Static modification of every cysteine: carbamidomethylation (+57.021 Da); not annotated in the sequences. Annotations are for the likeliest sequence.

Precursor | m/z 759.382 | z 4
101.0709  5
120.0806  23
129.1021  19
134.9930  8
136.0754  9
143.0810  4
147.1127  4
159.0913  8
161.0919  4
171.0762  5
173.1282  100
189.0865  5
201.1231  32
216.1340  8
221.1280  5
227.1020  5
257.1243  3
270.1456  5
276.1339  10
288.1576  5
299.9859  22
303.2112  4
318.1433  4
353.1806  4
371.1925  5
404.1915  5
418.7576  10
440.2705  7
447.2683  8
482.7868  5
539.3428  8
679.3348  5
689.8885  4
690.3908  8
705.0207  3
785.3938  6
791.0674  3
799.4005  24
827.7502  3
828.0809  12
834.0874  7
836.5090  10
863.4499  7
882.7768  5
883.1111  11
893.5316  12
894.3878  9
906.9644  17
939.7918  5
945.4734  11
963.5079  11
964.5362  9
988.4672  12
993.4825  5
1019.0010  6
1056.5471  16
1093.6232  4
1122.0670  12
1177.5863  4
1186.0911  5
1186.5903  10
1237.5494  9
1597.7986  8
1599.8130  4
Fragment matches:
101.0709 immonium Q
120.0806 immonium F
129.1021 y1-H2O
136.0754 immonium Y
147.1127 y1
159.0913 immonium W
161.0919 int(ST-CO)
171.0762 int(ST-H2O)
173.1282 a2
189.0865 int(ST)
201.1231 b2
216.1340 int(SK)
227.1020 int(PE)
257.1243 int(QQ)
270.1456 b3-H2O
276.1339 int(FQ)
288.1576 b3
303.2112 y2
371.1925 b4-H2O
404.1915 int(FQQ)
418.7576 y7 2+
440.2705 y3
447.2683 y8 2+
482.7868 y9 2+
539.3428 y4
791.0674 y20 3+
799.4005 y14 2+
836.5090 y7
863.4499 y15 2+
882.7768 y22 3+
883.1111 y22 3+ iso1
893.5316 y8
906.9644 y16 2+
945.4734 y24 3+
963.5079 y17 2+
1056.5471 y18 2+
1122.0670 y19 2+
1177.5863 y20-NH3 2+
1186.0911 y20 2+
1186.5903 y20 2+ iso1
1597.7986 y14
Plausible peptides:
#1 SLSTFQQMWISKPEYDEAGPSIVHRK (very strong)
PTMs: none
Formula: C136H208N36O41S
Monoisotopic mass: 3033.5018 Da
Share of listed intensity explained: 75%
From protein: Actin, gamma-enteric smooth muscle (ACTG2, P63267)
Location: 349-374
Species: Homo sapiens
Residues whose order the peaks leave open: S1-L2, F5-Q6, P13-E17, P20-I22

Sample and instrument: Material from Homo sapiens was analysed. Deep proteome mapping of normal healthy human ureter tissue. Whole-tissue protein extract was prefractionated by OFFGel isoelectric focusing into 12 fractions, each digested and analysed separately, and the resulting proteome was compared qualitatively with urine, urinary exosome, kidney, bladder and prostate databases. Recorded for this sample: run type: fraction series; material: ureter tissue; clinical group: healthy; extract: whole tissue protein extract, OFFGel isoelectric focusing prefractionation, tryptic digest; method: Q Exactive, 120 min reversed-phase gradient, DDA; fraction: OFFGel fraction 8. Fragmentation was done with HCD.